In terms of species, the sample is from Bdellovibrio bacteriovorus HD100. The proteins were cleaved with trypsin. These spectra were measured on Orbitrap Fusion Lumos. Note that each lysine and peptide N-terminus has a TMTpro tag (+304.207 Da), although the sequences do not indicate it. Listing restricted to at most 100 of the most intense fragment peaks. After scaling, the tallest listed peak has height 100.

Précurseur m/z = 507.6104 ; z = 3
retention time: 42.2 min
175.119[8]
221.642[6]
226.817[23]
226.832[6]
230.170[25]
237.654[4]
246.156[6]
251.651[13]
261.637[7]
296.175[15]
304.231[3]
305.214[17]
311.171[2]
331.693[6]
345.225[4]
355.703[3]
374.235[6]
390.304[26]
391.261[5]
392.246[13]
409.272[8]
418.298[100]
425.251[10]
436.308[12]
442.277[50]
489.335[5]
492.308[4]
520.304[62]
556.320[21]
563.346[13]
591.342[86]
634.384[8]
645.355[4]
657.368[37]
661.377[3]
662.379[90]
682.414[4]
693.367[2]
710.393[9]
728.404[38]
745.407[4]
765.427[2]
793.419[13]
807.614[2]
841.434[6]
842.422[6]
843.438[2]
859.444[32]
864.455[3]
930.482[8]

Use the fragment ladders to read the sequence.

Converting the precursor at m/z 507.6104 (3+) to neutral mass gives 1519.809 Da.

y ions, from the C-terminus, starting at water plus a proton (19.018):
y1 175.119: +156.101 = R
y2 246.156: +71.037 = A
y3 345.225: +99.069 = V
y4 442.277: +97.052 = P
y5 556.320: +114.043 = N
y6 657.368: +101.048 = T
y7 728.404: +71.036 = A
y8 859.444: +131.040 = M
y9 930.482: +71.038 = A
The last y ion falls 590.33 short of MH+, which corresponds to an unassigned stretch

b series (read from the N-terminus; start 1.007, a proton):
b1 392.246: +391.239 = S with the terminal +304.21
b2 520.304: +128.058 = Q
b3 591.342: +71.038 = A
b4 662.379: +71.037 = A
b5 793.419: +131.040 = M
b6 864.455: +71.036 = A

Record: peptide SQAAMATNPVAR, matched; mass 1519.810 Da, calculated.

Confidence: 0.99
Annotation:
| m/z | ion |
|---|---|
| 175.119 | y1 |
| 221.642 | y4 2+ |
| 246.156 | y2 |
| 305.214 | cleaved tag |
| 311.171 | int. NPV |
| 345.225 | y3 |
| 355.703 | y7-H2O 2+ |
| 392.246 | b1 |
| 425.251 | y4-NH3 |
| 442.277 | y4 |
| 492.308 | a2 |
| 520.304 | b2 |
| 556.320 | y5 |
| 563.346 | a3 |
| 591.342 | b3 |
| 634.384 | a4 |
| 645.355 | b4-NH3 |
| 657.368 | y6 |
| 662.379 | b4 |
| 710.393 | y7-H2O |
| 728.404 | y7 |
| 765.427 | a5 |
| 793.419 | b5 |
| 841.434 | y8-H2O |
| 842.422 | y8-NH3 |
| 859.444 | y8 |
| 864.455 | b6 |
| 930.482 | y9 |